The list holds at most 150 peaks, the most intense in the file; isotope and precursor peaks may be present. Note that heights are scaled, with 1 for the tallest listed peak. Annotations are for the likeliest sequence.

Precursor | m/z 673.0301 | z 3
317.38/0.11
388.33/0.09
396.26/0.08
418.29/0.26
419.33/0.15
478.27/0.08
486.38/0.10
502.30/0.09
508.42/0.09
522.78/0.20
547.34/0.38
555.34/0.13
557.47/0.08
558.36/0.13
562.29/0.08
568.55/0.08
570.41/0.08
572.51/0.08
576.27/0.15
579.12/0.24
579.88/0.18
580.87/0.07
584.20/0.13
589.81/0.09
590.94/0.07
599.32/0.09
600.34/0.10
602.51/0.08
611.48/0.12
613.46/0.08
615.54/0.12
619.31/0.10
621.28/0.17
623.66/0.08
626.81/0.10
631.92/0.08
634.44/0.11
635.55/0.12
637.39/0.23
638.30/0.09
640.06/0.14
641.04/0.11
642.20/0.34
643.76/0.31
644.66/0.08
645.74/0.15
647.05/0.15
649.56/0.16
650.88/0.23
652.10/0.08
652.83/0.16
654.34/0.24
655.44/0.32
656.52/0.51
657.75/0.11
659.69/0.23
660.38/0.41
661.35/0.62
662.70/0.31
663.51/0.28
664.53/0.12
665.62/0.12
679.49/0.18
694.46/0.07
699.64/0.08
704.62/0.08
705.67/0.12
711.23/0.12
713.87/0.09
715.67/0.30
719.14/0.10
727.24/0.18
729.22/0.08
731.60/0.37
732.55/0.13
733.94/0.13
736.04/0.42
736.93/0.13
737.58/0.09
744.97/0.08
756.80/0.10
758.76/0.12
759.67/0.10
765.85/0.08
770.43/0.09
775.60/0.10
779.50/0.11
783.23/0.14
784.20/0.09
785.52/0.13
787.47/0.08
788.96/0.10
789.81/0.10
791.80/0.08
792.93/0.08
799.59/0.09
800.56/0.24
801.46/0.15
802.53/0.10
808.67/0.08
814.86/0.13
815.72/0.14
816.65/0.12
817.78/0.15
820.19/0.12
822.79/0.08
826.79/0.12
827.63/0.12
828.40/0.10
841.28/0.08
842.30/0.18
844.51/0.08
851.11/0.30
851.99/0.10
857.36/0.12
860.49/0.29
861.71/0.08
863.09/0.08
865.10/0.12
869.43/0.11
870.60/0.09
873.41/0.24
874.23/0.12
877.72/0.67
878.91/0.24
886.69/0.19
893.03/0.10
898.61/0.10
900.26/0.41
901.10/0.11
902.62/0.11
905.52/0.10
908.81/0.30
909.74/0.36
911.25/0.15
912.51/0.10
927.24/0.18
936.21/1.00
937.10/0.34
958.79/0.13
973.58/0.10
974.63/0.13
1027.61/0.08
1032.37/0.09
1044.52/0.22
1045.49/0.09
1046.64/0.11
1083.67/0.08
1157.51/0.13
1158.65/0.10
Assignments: 418.29 [y(4)], 502.30 [b(5)], 522.78 [y(10) 2+ or b(11) 2+], 547.34 [y(5)], 555.34 [b(6)-H2O], 558.36 [y(11) 2+], 643.76 [b(13) 2+], 660.38 [y(6)], 679.49 [b(14) 2+], 731.60 [y(7)], 732.55 [y(7) M+1], 736.04 [b(15) 2+], 800.56 [b(16) 2+], 851.11 [b(17) 2+], 860.49 [y(8)], 877.72 [b(18)-H2O 2+], 886.69 [b(18) 2+], 936.21 [b(19) 2+], 973.58 [y(9)], 1027.61 [y(10)-NH3], 1044.52 [b(11) or y(10)]
Ranking:
- SLATEAEVTAALEAIETAVK (99%)
Chemical formula: C87H149N21O33
Calculated mass: 2016.0627 Da
Error: +2.9 ppm
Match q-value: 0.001
Organism: Leishmania infantum
Neutral mass: 2016.068 Da
Residues the ladder does not order: S1-E5, A6-T9

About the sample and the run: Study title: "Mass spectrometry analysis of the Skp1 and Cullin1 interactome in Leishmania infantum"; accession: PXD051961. The specimen is from Leishmania infantum. Promastigote NP-40 lysates (20 mg protein) immunoprecipitated with anti-myc beads, on-bead trypsin digestion, C18 StageTip desalting; EASY-nLC PicoFrit C18 65 min gradient, Orbitrap Velos DDA top20 CID; Proteome Discoverer/Sequest. Recorded for this sample: material: promastigote cells; genotype: parental Cas9 T7 (untagged control); treatment: anti-myc pull-down, no bait (control); extract: anti-myc immunoprecipitate, on-bead tryptic digest. Peptides were generated by digestion with trypsin. Instrument = LTQ Orbitrap Velos; fragmentation = CID. Fragment m/z values are accurate only to about 0.5.